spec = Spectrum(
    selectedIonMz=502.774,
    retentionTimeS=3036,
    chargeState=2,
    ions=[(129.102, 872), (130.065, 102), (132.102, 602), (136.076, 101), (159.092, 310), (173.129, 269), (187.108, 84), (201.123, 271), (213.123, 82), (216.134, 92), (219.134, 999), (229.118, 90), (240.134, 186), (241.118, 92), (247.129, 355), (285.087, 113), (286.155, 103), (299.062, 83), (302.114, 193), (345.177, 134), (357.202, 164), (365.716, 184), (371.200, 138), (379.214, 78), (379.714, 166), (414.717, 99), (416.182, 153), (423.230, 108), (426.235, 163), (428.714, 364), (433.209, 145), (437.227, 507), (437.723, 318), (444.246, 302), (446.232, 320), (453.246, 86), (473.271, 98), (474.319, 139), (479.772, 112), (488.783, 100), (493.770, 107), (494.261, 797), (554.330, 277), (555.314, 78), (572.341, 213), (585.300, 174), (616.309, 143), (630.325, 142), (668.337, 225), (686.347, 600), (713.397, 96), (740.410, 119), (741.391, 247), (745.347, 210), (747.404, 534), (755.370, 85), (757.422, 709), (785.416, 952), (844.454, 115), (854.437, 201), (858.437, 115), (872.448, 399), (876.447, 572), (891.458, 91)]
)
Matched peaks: 132.102 y1 +L, 247.129 y2 +D, 433.209 y3 +W, 747.404 y6 +SKV, 876.447 y7 +E, 345.177 b3 +KES, 473.271 b4 +K, 572.341 b5 +V, 379.714 b6++ +W, 437.227 b7++ +D, 229.118 y2-H2O, 858.437 y7-H2O, 240.134 b2-H2O, 241.118 b2-NH3, 554.330 b5-H2O, 555.314 b5-NH3, 740.410 b6-H2O, 741.391 b6-NH3, 371.200 b6-NH3++, 428.714 b7-NH3++, 493.770 prec-H2O++, 494.261 prec-NH3++, 444.246 internal-ESKV, 159.092 imm. W
Top hit: KESKVWDL (0.99)
Modified residues: none; Theoretical neutral mass: 1003.5338 Da; Explained intensity: 41%; Cleavages seen: 7 of 7; Source protein: T-cell immunoglobulin and mucin domain-containing protein 4 (TIMD4, Q96H15); Residues: 253-260; Protein's organism: Homo sapiens

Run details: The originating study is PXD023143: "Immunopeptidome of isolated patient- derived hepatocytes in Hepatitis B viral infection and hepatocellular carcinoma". The specimen is from Homo sapiens. Recorded for this sample: extract: HLA-I bound peptides (immunoprecipitation). No protease digestion was performed before the peptides were measured. MS/MS on Orbitrap Fusion Lumos, fragmentation by HCD.